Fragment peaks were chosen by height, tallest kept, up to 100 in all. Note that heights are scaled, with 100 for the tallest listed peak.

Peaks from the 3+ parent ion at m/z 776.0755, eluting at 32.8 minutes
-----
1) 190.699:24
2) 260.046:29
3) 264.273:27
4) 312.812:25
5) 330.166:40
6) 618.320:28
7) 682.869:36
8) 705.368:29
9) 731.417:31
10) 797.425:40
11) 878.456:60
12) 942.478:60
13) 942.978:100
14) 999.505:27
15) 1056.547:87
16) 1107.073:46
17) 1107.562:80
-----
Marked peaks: 330.166 b3 | 618.320 y5 | 682.869 y11 2+ | 731.417 y6 | 878.456 y14 2+ | 942.478 y15 2+ | 942.978 y15 2+ 13C | 1056.547 y17 2+ | 1107.073 y18 2+
Suggested sequence: ITDIQYIDRGYEKLESNIR
How sure: probable, 90%
Molecular formula: C102H164N28O34 | Mass error: +3.5 ppm | Intensity explained: 64% | Taxon: Eubacterium maltosivorans | Measured neutral mass: 2325.205 Da

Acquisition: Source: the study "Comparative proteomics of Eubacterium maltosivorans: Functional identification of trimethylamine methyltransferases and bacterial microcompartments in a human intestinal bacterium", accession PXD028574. Biological source: Eubacterium maltosivorans. Eubacterium maltosivorans, a human gut bacterium, was grown on different quaternary amines (carnitine, choline, betaine) and a further condition to identify proteins such as trimethylamine methyltransferases and bacterial microcompartment proteins involved in their degradation. Each condition was done in two biological replicates and analysed by shotgun proteomics. Conditions of this sample: material: cells; medium: basal medium with 2.5 g/L peptone and 2.5 g/L yeast extract; treatment: betaine; dose: 20 mM; time: late exponential phase. Digest: trypsin. The instrument was Orbitrap Exploris 480, and the fragmentation method was HCD.